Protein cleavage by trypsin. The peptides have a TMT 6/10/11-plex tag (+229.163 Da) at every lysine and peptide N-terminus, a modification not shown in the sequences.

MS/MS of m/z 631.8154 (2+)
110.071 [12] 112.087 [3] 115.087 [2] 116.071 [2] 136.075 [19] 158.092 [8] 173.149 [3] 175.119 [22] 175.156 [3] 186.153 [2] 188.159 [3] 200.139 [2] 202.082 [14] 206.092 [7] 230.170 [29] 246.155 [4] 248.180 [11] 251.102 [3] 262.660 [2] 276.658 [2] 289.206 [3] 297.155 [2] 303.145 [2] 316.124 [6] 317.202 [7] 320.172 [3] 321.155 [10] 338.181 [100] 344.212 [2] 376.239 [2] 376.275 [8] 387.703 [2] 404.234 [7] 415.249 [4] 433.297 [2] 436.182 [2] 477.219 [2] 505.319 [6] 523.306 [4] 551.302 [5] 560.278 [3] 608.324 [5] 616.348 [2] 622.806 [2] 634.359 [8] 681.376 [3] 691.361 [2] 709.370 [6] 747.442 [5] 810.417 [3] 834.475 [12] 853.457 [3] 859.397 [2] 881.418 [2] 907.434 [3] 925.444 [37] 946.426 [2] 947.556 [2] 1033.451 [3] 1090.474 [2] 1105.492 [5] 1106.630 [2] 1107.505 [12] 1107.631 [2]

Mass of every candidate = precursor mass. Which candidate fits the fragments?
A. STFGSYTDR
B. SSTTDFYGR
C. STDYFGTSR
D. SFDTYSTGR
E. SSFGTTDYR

E, sequence SSFGTTDYR. For the b and y ions, the match counts are 4 for A, 5 for B, 3 for C, 3 for D and 11 for E.

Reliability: secure
Fragment matches: 338.181 y2, 925.444 b7, 230.170 cleaved tag, 175.119 y1, 136.075 immonium Y, 321.155 y2-17, 158.092 y1-17, 317.202 b1, 404.234 b2, 709.370 b5, 608.324 b4, 551.302 b3, 523.306 a3, 112.087 immonium R-17, 289.206 a1, 907.434 b7-18, 810.417 b6, 681.376 a5, 320.172 y2-18, 622.806 precursor-18^2, 376.239 a2, 946.426 y8, 859.397 y7, 691.361 b5-18, 436.182 y3-17